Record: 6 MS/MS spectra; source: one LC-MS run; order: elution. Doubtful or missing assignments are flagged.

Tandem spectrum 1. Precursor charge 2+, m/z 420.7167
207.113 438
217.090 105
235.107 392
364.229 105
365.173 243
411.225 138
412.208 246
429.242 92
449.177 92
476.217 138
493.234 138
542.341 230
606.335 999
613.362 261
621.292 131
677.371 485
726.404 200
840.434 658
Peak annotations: y4 = 493.234 | y5 = 606.335 | y6 = 677.371 | b2 = 235.107 | y4-CH4SO = 429.242 | y4-NH3 = 476.217 | a2 = 207.113 | parent-NH3++ = 412.208 | parent = 840.434
Proposed sequence: YALQAM(+15.99)K
Confidence: 0.65

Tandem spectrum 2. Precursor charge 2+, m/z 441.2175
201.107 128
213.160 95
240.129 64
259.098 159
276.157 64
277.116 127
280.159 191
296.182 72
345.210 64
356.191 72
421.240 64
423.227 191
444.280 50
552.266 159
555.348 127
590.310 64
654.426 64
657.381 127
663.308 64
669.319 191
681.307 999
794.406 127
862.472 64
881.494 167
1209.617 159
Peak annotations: y2 = 276.157 | y3 = 423.227 | y4 = 552.266 | y5 = 681.307 | y6 = 794.406 | y5-H2O = 663.308
Proposed sequence: SLEEFEK
Confidence: 0.95

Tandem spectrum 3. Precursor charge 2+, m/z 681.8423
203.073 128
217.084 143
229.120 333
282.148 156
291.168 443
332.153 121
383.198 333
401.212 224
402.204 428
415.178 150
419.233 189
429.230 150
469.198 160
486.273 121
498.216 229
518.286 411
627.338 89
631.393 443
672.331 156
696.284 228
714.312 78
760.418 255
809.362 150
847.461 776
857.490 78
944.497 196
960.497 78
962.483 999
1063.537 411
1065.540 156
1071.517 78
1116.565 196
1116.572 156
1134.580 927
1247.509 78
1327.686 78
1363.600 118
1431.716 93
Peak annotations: -
Proposed sequence: no confident match

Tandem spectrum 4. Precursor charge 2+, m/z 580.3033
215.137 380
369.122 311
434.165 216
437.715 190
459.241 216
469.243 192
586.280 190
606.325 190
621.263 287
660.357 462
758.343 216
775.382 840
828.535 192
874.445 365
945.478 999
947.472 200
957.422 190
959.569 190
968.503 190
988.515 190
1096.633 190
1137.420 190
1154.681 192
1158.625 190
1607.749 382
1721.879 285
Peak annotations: -
Proposed sequence: unassigned

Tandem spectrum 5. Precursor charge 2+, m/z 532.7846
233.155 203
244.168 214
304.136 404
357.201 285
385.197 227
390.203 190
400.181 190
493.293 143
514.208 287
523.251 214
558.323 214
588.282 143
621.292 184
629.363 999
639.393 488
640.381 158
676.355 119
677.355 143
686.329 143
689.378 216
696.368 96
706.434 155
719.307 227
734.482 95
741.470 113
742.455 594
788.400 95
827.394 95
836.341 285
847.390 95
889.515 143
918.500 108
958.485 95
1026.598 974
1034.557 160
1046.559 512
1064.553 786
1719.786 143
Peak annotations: -
Proposed sequence: unidentified

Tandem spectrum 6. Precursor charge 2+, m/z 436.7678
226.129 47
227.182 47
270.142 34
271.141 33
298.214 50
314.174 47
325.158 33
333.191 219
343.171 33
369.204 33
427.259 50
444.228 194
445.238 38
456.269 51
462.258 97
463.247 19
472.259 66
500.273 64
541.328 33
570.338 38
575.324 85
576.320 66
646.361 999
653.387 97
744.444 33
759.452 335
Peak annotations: y2 = 333.191 | y4 = 575.324 | y5 = 646.361 | y6 = 759.452 | b3 = 298.214 | y3-H2O = 444.228 | internal ALE = 314.174 | internal IALE = 427.259
Proposed sequence: IIALEWK
Confidence: 0.75

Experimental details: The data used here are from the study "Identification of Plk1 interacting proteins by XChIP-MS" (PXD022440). Material from Xenopus laevis was analysed. The study asks which chromatin-bound and nuclear proteins interact with Polo-like kinase 1 during unperturbed DNA replication in Xenopus egg extracts. Sperm nuclei replicated in extract for 15 or 60 minutes were cross-linked, their chromatin was sheared, and it was immunoprecipitated with anti-Plk1 or pre-immune control serum before shotgun proteomics. Experimental condition: material: chromatin immunoprecipitate from sperm nuclei replicated in egg extract; extract: formaldehyde cross-linked chromatin immunoprecipitation, in-gel tryptic digest. Proteins were cut into peptides with trypsin. Data acquired on TripleTOF 4600.